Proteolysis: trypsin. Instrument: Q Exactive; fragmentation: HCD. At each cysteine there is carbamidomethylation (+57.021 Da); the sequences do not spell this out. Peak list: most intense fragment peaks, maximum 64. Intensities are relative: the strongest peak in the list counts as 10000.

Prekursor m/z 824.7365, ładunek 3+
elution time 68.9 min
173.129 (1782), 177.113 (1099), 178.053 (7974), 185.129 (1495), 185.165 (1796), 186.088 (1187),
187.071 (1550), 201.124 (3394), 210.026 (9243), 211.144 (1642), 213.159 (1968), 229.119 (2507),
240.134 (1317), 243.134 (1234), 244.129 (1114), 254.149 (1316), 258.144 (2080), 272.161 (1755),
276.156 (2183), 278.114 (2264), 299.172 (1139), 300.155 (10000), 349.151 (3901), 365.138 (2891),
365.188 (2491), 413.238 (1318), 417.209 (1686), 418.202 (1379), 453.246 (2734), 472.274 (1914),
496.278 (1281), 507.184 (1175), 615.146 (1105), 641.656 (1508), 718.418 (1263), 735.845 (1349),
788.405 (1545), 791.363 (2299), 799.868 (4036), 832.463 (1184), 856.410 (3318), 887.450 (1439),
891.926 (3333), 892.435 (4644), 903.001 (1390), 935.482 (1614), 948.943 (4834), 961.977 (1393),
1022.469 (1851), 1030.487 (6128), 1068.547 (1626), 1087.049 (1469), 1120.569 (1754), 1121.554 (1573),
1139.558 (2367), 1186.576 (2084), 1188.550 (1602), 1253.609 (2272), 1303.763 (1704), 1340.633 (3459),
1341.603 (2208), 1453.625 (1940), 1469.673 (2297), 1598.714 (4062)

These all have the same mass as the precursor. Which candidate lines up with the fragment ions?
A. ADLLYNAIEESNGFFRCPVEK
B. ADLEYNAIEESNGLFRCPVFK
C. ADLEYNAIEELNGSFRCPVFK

(A)
Ion types: b and y; matched: 17 for A, 2 for B and 2 for C.

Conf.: 99%
Explained peaks:
mz,ion
185.129,AI internal
186.088,NA internal
187.071,b2
201.124,DL-28 internal
229.119,DL internal
243.134,IE internal
258.144,y2-18
272.161,a3
276.156,y2
278.114,YN internal
299.172,NAI internal
300.155,b3
349.151,YNA internal
413.238,b4
472.274,y4
788.405,y6
791.363,y13-17^2+
799.868,y13^2+
856.410,y14^2+
891.926,y15^2+
892.435,y15^2+ isotope
935.482,y7
948.943,y16^2+
1030.487,y17^2+
1121.554,y9-18
1139.558,y9
1253.609,y10
1340.633,y11
1469.673,y12
1598.714,y13